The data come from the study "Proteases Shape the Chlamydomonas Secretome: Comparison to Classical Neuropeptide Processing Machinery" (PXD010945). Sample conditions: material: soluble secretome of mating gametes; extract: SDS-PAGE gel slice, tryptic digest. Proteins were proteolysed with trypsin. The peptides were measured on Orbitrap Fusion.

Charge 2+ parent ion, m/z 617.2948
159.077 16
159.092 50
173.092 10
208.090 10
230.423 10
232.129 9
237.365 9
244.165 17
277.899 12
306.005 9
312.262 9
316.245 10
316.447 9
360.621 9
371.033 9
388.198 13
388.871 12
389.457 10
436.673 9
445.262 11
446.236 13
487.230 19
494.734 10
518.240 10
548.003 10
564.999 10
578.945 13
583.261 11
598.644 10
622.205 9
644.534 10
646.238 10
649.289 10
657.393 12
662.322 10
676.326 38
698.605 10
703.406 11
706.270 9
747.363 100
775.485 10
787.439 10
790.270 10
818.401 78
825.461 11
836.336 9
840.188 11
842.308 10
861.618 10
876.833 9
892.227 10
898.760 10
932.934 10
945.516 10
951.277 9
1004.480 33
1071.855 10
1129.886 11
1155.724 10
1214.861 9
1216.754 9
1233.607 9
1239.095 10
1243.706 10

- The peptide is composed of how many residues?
  12 residues long.

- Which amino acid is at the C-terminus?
  R (arginine).

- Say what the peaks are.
  b2: 159.08
W immonium: 159.09
y4: 446.24
b5: 487.23
y6: 676.33
y7: 747.36
y8: 818.40
y9: 1004.48

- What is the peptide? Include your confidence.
  #1 TGAWAATEAEAR: 99%

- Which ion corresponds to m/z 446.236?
  m/z 446.236 = y4; the last 4 residues (AEAR), charge 1+.